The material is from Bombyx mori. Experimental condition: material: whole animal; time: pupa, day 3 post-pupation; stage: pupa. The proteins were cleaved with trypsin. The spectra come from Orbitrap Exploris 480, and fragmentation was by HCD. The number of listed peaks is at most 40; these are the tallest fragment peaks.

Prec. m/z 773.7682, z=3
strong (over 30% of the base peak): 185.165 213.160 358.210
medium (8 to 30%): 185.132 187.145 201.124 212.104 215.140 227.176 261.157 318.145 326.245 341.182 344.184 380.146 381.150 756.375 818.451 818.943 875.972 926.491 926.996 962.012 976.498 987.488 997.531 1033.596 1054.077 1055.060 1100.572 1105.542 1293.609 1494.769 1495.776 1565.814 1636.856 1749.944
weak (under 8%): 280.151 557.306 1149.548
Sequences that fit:
1) VILAATDGLYHLRPDNVIPNK	90%
PTMs: none; Formula: C105H171N29O30; Calculated monoisotopic mass: 2318.2747 Da; Intensity explained: 60%; Bond coverage: 9 of 20; Observed mass: 2318.283 Da
Peak identities: a2 at 185.165; internal PN at 212.104; b2 at 213.160; internal IL at 227.176; y2 at 261.157; b3 at 326.245; y3-NH3 at 341.182; y3 at 358.210; b15++ at 818.451; y15++ at 875.972; y16++ at 926.491; y16++ iso1 at 926.996; y17++ at 962.012; y18++ at 997.531; y19++ at 1054.077; b16 at 1749.944